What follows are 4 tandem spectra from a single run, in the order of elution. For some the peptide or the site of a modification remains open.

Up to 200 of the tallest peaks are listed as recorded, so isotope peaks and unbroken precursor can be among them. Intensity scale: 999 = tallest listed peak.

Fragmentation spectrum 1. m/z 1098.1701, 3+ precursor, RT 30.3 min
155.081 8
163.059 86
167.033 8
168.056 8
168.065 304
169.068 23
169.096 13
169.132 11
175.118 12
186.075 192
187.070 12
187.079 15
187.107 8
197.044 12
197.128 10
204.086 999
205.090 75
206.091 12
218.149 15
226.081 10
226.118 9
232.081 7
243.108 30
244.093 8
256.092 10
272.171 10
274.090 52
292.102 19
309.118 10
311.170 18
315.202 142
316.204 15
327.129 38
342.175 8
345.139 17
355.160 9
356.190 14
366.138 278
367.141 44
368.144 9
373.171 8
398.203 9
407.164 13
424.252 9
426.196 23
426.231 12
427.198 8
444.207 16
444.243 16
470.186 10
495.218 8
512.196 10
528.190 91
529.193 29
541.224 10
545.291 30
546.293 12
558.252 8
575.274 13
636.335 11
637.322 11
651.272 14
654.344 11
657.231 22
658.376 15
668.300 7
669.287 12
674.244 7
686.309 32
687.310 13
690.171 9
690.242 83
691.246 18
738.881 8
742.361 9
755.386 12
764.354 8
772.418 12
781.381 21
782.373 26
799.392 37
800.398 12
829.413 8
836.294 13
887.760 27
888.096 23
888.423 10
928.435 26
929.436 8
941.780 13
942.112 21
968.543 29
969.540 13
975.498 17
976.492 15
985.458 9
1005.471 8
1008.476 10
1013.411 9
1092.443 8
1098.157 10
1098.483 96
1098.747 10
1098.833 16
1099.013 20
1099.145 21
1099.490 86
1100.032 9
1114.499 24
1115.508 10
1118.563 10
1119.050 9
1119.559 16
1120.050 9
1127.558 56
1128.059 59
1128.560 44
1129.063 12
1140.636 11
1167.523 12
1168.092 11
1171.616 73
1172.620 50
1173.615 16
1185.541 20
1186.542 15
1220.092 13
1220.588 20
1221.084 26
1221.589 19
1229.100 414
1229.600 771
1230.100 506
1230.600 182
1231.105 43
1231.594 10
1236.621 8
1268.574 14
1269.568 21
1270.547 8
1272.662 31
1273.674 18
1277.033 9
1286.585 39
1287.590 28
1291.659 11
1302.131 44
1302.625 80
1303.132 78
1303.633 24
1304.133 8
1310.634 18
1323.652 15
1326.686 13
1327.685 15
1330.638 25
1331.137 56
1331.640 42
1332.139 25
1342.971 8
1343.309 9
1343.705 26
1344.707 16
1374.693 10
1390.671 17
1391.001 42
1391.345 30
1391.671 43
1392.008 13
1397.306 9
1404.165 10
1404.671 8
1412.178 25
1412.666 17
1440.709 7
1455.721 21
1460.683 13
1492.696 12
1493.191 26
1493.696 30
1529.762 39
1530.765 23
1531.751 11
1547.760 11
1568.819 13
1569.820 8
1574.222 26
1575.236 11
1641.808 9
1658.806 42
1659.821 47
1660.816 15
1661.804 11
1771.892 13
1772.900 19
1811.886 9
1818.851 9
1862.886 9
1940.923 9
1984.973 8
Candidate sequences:
#1 ADGTVNQIEGEATPVNLTEPAK, glycosylated (about 1038 Da of glycan, composition uncertain)	fairly confident
Fragment ions: oxonium HexNAc-2H2O at 168.065 | oxonium HexNAc-2H2O 13C at 169.068 | PA internal at 169.096 | PV-28 internal at 169.132 | oxonium HexNAc-H2O at 186.075 | b2 at 187.070 | oxonium HexNAc-H2O 13C at 187.079 | PV internal at 197.128 | oxonium HexNAc at 204.086 | oxonium HexNAc 13C at 205.090 | oxonium HexNAc 13C2 at 206.091 | y2 at 218.149 | NQ internal at 243.108 | PVN internal at 311.170 | y3 at 315.202 | y3 13C at 316.204 | b4-18 at 327.129 | VNQ internal at 342.175 | b4 at 345.139 | NQI internal at 356.190 | oxonium HexHexNAc at 366.138 | oxonium HexHexNAc 13C at 367.141 | oxonium HexHexNAc 13C2 at 368.144 | DGTV internal at 373.171 | PVNL internal at 424.252 | b5-18 at 426.196 | y4-18 at 426.231 | b5-18 13C at 427.198 | b5 at 444.207 | y4 at 444.243 | oxonium HexHexNAcFuc at 512.196 | oxonium Hex2HexNAc at 528.190 | oxonium Hex2HexNAc 13C at 529.193 | b6-17 at 541.224 | y5 at 545.291 | y5 13C at 546.293 | PVNLTE internal at 654.344 | y6 at 658.376 | b7-17 at 669.287 | b7 at 686.309 | b7 13C at 687.310 | y7-17 at 755.386 | y7 at 772.418 | b8-18 at 781.381 | b8-17 at 782.373 | b8 at 799.392 | b8 13C at 800.398 | b9 at 928.435 | b9 13C at 929.436 | y9 at 968.543 | y9 13C at 969.540 | b11 at 1114.499 | b11 13C at 1115.508 | Y0^2 at 1127.558 | Y0^2 13C at 1128.059 | Y0^2 13C2 at 1128.560 | Y0^2 13C3 at 1129.063 | b12-18 at 1167.523 | b12 at 1185.541 | b12 13C at 1186.542 | Y1^2 at 1229.100 | Y1^2 13C at 1229.600 | Y1^2 13C2 at 1230.100 | Y1^2 13C3 at 1230.600 | b13-18 at 1268.574 | b13-17 at 1269.568 | b13 at 1286.585 | b13 13C at 1287.590 | Y1+Fuc^2 at 1302.131 | Y1+Fuc^2 13C at 1302.625 | Y1+Fuc^2 13C2 at 1303.132 | Y1+Fuc^2 13C3 at 1303.633 | y13 at 1326.686 | y13 13C at 1327.685 | Y2^2 at 1330.638 | Y2^2 13C at 1331.137 | Y2^2 13C2 at 1331.640 | Y2^2 13C3 at 1332.139 | y14 at 1455.721 | Y4^2 at 1492.696 | Y4^2 13C at 1493.191 | Y4^2 13C2 at 1493.696 | y15 at 1568.819 | y15 13C at 1569.820

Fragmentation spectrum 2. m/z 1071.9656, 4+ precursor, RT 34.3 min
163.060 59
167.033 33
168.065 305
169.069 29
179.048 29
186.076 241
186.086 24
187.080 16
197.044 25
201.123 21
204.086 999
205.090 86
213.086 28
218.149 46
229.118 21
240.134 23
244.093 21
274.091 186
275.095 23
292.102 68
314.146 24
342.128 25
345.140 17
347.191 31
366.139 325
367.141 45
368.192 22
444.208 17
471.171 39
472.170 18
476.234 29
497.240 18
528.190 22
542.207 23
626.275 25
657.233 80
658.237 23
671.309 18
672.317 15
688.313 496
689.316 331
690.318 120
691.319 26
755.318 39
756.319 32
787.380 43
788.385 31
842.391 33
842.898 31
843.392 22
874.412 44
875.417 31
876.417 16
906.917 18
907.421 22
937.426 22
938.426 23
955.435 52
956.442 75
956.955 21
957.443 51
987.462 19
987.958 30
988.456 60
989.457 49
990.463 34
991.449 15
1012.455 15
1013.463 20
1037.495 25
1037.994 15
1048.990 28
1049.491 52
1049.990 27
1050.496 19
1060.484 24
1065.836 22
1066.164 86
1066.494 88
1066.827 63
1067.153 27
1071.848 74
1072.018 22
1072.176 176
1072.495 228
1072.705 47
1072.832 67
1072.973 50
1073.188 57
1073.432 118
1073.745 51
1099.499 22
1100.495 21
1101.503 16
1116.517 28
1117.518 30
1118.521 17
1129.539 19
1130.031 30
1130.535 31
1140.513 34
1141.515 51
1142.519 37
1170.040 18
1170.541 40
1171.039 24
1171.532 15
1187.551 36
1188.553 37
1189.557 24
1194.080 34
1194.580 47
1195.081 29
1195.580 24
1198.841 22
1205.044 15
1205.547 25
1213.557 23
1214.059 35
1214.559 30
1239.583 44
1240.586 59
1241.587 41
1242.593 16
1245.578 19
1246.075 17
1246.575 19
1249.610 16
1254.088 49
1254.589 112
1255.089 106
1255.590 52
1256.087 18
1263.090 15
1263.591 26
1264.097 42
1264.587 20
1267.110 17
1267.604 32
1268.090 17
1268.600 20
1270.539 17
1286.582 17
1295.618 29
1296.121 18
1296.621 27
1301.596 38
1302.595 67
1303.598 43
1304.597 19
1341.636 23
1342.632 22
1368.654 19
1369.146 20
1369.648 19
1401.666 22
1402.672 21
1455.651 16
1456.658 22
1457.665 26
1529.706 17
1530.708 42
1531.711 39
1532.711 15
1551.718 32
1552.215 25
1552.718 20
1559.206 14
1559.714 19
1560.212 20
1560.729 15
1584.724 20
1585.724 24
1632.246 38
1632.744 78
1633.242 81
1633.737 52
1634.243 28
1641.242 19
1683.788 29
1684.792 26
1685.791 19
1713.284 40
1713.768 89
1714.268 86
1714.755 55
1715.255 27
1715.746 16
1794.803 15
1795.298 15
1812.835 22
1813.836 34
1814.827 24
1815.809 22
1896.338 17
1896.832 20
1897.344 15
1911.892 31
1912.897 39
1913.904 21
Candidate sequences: none found

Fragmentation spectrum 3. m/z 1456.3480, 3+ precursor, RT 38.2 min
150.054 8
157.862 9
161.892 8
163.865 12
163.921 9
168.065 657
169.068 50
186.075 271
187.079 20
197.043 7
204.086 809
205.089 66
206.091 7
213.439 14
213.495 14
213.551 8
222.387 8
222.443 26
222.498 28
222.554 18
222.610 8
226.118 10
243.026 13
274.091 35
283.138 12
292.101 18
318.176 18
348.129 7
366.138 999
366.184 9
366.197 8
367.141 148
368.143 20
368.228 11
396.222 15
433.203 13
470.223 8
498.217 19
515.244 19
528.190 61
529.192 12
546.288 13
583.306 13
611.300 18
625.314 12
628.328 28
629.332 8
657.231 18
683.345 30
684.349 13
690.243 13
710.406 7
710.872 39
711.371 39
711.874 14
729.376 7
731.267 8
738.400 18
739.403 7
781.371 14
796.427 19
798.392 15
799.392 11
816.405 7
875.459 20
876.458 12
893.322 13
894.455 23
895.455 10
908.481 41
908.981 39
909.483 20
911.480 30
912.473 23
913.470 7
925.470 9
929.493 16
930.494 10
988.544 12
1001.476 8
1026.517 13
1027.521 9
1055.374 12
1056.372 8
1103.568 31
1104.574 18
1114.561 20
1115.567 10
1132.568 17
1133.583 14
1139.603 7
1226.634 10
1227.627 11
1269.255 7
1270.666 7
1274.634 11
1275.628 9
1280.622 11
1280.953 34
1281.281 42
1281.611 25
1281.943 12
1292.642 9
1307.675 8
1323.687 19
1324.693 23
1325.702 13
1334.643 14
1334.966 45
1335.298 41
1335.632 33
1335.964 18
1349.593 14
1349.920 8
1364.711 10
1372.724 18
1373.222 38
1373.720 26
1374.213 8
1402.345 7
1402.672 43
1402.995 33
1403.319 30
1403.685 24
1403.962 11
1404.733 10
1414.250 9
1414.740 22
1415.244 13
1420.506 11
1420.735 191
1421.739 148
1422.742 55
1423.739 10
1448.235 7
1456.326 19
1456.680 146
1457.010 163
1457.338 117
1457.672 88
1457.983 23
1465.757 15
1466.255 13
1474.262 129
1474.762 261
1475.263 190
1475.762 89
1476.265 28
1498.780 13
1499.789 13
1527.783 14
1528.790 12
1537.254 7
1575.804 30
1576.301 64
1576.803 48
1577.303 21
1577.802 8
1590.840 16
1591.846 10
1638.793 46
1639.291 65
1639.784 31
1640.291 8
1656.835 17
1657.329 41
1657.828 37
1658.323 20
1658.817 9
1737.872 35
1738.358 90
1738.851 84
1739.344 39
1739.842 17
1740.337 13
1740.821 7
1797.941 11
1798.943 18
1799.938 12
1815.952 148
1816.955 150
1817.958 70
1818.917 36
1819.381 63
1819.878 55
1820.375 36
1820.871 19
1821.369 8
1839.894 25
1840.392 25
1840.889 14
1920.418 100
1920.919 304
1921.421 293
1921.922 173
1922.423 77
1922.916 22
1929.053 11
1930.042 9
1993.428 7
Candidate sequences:
#1 IADTNITSIPQGLPPSLTELHLDGNK, glycosylated (about 1623 Da of glycan, composition uncertain)	fairly confident
Fragment ions: oxonium HexNAc-2H2O at 168.065 | oxonium HexNAc-2H2O 13C at 169.068 | oxonium HexNAc-H2O at 186.075 | oxonium HexNAc-H2O 13C at 187.079 | oxonium HexNAc at 204.086 | oxonium HexNAc 13C at 205.089 | oxonium HexNAc 13C2 at 206.091 | PQ internal at 226.118 | PQG internal at 283.138 | y3 at 318.176 | oxonium HexHexNAc at 366.138 | oxonium HexHexNAc 13C at 367.141 | oxonium HexHexNAc 13C2 at 368.143 | IPQG internal at 396.222 | y4 at 433.203 | b5-17 at 498.217 | b5 at 515.244 | oxonium Hex2HexNAc at 528.190 | oxonium Hex2HexNAc 13C at 529.192 | y5 at 546.288 | b6-17 at 611.300 | PPSLTE internal at 625.314 | b6 at 628.328 | b6 13C at 629.332 | y6 at 683.345 | y6 13C at 684.349 | y13^2 at 710.872 | y13^2 13C at 711.371 | y13^2 13C2 at 711.874 | y7 at 796.427 | b8-18 at 798.392 | b8-18 13C at 799.392 | y17^2 at 908.481 | y17^2 13C at 908.981 | y17^2 13C2 at 909.483 | b9-18 at 911.480 | b9 at 929.493 | b9 13C at 930.494 | y9 at 1026.517 | y9 13C at 1027.521 | y12 at 1323.687 | y12 13C at 1324.693 | y12 13C2 at 1325.702 | Y0^2 at 1372.724 | Y0^2 13C at 1373.222 | Y0^2 13C2 at 1373.720 | Y0^2 13C3 at 1374.213 | y13 at 1420.735 | y13 13C at 1421.739 | y13 13C2 at 1422.742 | y13 13C3 at 1423.739 | Y1^2 at 1474.262 | Y1^2 13C at 1474.762 | Y1^2 13C2 at 1475.263 | Y1^2 13C3 at 1475.762 | Y2^2 at 1575.804 | Y2^2 13C at 1576.301 | Y2^2 13C2 at 1576.803 | Y2^2 13C3 at 1577.303 | y15 at 1590.840 | y15 13C at 1591.846 | Y3^2 at 1656.835 | Y3^2 13C at 1657.329 | Y3^2 13C2 at 1657.828 | Y3^2 13C3 at 1658.323 | y17-18 at 1797.941 | y17-18 13C at 1798.943 | y17-18 13C2 at 1799.938 | y17 at 1815.952 | y17 13C at 1816.955 | y17 13C2 at 1817.958 | y18 at 1929.053 | y18 13C at 1930.042

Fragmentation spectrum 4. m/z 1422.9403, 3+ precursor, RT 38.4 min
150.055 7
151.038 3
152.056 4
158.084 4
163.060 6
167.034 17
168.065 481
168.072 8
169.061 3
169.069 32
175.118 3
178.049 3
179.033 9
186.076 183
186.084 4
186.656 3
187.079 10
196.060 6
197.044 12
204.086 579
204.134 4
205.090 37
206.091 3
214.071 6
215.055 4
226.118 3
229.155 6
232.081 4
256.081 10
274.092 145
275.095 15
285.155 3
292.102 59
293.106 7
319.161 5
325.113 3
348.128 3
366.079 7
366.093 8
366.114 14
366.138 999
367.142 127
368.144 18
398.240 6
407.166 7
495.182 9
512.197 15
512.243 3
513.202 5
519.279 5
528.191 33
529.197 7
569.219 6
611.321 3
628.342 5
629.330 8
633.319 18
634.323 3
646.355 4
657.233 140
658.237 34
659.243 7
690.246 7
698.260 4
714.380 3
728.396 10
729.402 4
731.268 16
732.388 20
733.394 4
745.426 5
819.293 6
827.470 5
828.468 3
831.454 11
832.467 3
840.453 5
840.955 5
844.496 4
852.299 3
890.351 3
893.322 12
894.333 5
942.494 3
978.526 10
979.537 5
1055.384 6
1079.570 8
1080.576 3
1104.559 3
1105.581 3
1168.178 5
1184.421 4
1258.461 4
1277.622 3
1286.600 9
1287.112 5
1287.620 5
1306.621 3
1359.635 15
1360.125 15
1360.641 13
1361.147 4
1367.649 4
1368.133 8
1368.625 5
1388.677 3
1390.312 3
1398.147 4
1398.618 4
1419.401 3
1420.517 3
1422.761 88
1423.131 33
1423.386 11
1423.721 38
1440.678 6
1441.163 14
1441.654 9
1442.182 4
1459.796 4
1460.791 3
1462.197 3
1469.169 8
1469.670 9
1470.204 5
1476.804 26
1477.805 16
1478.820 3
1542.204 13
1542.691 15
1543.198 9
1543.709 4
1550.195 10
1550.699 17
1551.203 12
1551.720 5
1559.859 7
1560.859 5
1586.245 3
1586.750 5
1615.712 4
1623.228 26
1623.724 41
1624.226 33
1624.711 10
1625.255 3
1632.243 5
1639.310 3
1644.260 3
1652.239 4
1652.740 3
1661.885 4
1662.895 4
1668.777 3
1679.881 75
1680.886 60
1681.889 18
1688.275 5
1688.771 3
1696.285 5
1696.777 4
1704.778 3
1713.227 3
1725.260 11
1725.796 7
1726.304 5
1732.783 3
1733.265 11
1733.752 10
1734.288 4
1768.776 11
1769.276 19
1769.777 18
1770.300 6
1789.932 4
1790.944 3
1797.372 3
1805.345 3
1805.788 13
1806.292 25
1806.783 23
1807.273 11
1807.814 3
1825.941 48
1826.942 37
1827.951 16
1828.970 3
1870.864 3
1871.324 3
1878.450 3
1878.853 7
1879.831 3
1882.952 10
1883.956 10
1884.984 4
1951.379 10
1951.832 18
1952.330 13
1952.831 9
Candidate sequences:
#1 VAN[+2789.9993]LTFVVNSLDGK	fairly confident
Precursor mass error: +0.3 ppm
Fragment ions: oxonium HexNAc-2H2O at 168.065 | oxonium HexNAc-2H2O 13C at 169.069 | oxonium HexNAc-H2O at 186.076 | oxonium HexNAc-H2O 13C at 187.079 | oxonium HexNAc at 204.086 | oxonium HexNAc 13C at 205.090 | oxonium HexNAc 13C2 at 206.091 | oxonium NeuAc-H2O at 274.092 | oxonium NeuAc-H2O 13C at 275.095 | oxonium NeuAc at 292.102 | oxonium NeuAc 13C at 293.106 | oxonium HexHexNAc at 366.138 | oxonium HexHexNAc 13C at 367.142 | oxonium HexHexNAc 13C2 at 368.144 | oxonium HexHexNAcFuc at 512.197 | oxonium HexHexNAcFuc 13C at 513.202 | oxonium Hex2HexNAc at 528.191 | oxonium Hex2HexNAc 13C at 529.197 | y6 at 633.319 | y6 13C at 634.323 | oxonium HexHexNAcNeuAc at 657.233 | oxonium HexHexNAcNeuAc 13C at 658.237 | oxonium HexHexNAcNeuAc 13C2 at 659.243 | b7-17 at 728.396 | b7-17 13C at 729.402 | y7 at 732.388 | y7 13C at 733.394 | y8 at 831.454 | Y0 at 1476.804 | Y0 13C at 1477.805 | Y0 13C2 at 1478.820 | Y1 at 1679.881 | Y1 13C at 1680.886 | Y1 13C2 at 1681.889 | Y1+Fuc at 1825.941 | Y1+Fuc 13C at 1826.942 | Y1+Fuc 13C2 at 1827.951 | Y2 at 1882.952 | Y2 13C at 1883.956

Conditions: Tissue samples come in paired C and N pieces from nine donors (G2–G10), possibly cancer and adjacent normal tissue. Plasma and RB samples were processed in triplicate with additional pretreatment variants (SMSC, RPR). Digested with trypsin. Fragmented using HCD.